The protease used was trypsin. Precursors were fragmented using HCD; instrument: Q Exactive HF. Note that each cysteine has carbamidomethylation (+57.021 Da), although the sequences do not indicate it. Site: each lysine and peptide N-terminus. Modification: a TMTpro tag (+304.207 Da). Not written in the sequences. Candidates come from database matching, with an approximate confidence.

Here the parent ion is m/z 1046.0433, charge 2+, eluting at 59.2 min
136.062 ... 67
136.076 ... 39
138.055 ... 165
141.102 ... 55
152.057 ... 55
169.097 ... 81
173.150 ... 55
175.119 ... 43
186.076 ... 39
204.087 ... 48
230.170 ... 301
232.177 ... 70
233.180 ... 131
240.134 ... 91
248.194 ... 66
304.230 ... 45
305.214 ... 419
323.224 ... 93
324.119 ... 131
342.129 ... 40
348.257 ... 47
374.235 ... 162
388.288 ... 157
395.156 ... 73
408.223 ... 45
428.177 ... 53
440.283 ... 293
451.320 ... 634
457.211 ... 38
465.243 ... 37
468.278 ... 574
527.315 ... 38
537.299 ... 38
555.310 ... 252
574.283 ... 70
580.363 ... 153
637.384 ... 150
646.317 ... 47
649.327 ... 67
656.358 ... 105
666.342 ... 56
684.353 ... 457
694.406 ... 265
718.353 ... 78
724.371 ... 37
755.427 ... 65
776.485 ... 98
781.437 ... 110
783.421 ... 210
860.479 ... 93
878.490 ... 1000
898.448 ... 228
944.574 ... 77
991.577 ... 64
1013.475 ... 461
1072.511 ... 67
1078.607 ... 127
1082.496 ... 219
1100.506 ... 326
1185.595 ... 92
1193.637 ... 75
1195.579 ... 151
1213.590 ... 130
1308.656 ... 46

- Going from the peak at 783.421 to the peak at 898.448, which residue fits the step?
  Peak-to-peak difference 115.027; matches aspartate (D), residue mass 115.027.

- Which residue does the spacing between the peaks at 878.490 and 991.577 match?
  The gap equals 113.087 and corresponds to leucine or isoleucine (L/I), which has a residue mass of 113.084.

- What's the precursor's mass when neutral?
  Subtract 1.00728 from the m/z and multiply the result by 2: 2090.072 Da.

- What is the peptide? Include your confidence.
  YSEVDDSLPSGGEK (confident, 99%)

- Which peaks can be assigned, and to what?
  136.076 Y immonium | 305.214 cleaved tag | 428.177 int. PSGGE | 440.283 a1 | 451.320 y1 | 468.278 b1 | 527.315 a2 | 537.299 b2-H2O | 555.310 b2 | 580.363 y2 | 637.384 y3 | 646.317 y10-NH3++ | 656.358 a3 | 666.342 b3-H2O | 684.353 b3 | 694.406 y4 | 755.427 a4 | 781.437 y5 | 783.421 b4 | 860.479 y6-H2O | 878.490 y6 | 898.448 b5 | 991.577 y7 | 1013.475 b6 | 1072.511 a7 | 1078.607 y8 | 1082.496 b7-H2O | 1100.506 b7 | 1185.595 a8 | 1193.637 y9 | 1195.579 b8-H2O | 1213.590 b8 | 1308.656 y10